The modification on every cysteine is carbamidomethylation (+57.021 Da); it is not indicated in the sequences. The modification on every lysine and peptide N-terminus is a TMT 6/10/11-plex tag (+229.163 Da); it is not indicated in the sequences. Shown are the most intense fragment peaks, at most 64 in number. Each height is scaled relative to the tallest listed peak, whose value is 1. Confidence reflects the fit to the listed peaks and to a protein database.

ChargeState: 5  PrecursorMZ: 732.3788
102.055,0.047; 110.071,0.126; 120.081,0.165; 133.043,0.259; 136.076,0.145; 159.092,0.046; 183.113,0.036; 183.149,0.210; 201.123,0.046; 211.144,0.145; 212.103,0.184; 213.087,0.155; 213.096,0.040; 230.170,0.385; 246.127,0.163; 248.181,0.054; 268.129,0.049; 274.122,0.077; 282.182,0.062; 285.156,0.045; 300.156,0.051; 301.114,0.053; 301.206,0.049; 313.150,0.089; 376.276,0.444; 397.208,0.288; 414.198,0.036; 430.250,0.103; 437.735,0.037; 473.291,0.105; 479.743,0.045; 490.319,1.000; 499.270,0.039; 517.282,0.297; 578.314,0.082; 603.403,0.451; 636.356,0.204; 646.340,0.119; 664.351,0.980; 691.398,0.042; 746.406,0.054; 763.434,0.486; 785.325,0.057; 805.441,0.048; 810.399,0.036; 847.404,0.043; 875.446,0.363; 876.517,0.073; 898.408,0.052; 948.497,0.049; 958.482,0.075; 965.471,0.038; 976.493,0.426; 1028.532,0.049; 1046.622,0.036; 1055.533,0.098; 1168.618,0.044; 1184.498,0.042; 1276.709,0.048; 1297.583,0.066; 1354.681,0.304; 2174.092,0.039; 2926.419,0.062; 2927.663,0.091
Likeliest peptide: AESFPNTPLADLGQDVICSHTEGLICLNK
Chance of being right: 0.90
Competing matches: none
Mods: only the fixed ones
Precursor mass error: -0.2 ppm
Bond coverage: 13 of 28
Protein's organism: Homo sapiens
Precursor neutral mass: 3656.858 Da
Stretches of unproven order: P5-N6, P8-H20, T21-E22, G23-L24
Fragment assignments: {"y1 +K": 376.276, "y2 +N": 490.319, "y3 +L": 603.403, "y4 +C": 763.434, "y5 +I": 876.517, "y7 +GL": 1046.622, "y9 +TE": 1276.709, "b1 +A": 301.206, "b2 +E": 430.250, "b3 +S": 517.282, "b4 +F": 664.351, "b6 +PN": 875.446, "b7 +T": 976.493, "y2-NH3": 473.291, "y4-NH3": 746.406, "b3-H2O": 499.270, "b4-H2O": 646.340, "b7-H2O": 958.482, "b8-H2O": 1055.533, "b9-H2O": 1168.618, "b11-H2O": 1354.681, "a4": 636.356, "a7": 948.497, "int(PL-CO)": 183.149, "int(PL)": 211.144, "int(PN)": 212.103, "int(IC-CO)": 246.127, "int(IC)": 274.122, "int(PLA)": 282.182, "int(LAD)": 300.156, "int(GQD)": 301.114, "int(PNT)": 313.150, "int(PLAD)": 397.208, "int(DLGQ)": 414.198, "E immonium": 102.055, "H immonium": 110.071, "F immonium": 120.081, "C(cam) immonium": 133.043, "tag ion": 230.170}

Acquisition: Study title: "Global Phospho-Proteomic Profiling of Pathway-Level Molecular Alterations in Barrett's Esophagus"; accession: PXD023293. Sample organism: Homo sapiens. Sample conditions: material: esophageal biopsy; multiplexed: Barrett's esophagus, paired adjacent normal and non-Barrett's control biopsies. Digestion: trypsin. Data acquired on Q Exactive HF-X. Note that fragments of known charge are reported as if singly charged.